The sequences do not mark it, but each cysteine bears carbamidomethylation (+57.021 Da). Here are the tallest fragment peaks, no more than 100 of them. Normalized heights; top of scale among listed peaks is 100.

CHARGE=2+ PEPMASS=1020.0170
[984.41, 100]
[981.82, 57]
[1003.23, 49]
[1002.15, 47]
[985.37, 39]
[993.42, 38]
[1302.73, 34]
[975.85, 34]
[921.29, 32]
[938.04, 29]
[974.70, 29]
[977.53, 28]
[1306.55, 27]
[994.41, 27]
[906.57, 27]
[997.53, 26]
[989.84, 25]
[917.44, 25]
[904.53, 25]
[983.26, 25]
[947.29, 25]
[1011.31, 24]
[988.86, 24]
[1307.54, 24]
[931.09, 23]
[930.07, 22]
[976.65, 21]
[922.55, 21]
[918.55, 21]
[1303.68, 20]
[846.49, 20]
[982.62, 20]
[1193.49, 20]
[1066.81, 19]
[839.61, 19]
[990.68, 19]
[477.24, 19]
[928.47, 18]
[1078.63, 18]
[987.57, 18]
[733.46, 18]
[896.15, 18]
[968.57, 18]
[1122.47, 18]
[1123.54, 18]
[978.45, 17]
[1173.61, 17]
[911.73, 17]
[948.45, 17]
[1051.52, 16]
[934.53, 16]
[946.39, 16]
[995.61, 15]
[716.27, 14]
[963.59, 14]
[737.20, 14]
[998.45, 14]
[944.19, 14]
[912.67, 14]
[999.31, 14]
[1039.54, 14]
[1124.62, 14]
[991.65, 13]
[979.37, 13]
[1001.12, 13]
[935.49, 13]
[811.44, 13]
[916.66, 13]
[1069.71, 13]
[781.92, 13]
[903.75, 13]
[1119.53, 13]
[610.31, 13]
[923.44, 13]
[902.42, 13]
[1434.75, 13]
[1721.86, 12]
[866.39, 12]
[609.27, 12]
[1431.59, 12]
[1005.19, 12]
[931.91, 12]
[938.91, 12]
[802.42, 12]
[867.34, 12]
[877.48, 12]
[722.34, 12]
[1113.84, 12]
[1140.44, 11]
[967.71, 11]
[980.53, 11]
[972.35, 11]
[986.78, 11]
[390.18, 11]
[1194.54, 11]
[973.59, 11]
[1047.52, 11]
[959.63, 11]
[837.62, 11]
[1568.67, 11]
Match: SKQQHQEQQALQQSATAK (prob. 99%)
Molecular formula: C83H139N29O31
Monoisotopic mass: 2038.0192 Da
Explained intensity: 19%
Bond coverage: 9 of 17
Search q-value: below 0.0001
Protein: Early endosome antigen 1 (Eea1, Q8BL66)
Position in protein: 486-503
Observed mass: 2038.019 Da
Peaks accounted for: 390.18 -> y4, 477.24 -> y5, 609.27 -> b5, 716.27 -> y7-17 or y13^2, 733.46 -> y7, 737.20 -> b6, 846.49 -> y8, 866.39 -> b7, 917.44 -> y9, 977.53 -> b8-17, 978.45 -> b8-17 isotope, 1122.47 -> b9, 1173.61 -> y11, 1193.49 -> b10, 1194.54 -> b10 isotope, 1302.73 -> y12, 1303.68 -> y12 isotope, 1306.55 -> b11, 1307.54 -> b11 isotope, 1434.75 -> b12

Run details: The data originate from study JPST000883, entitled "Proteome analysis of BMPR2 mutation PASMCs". The sample material stems from Mus musculus. Experimental condition: material: pulmonary artery smooth muscle cells; genotype: BMPR2 mutant, PERK conditional knockout; treatment: hypoxia. The digest was prepared with trypsin. Instrument used: Orbitrap Fusion ETD. Low-resolution MS/MS; allow 0.5 m/z on fragment masses.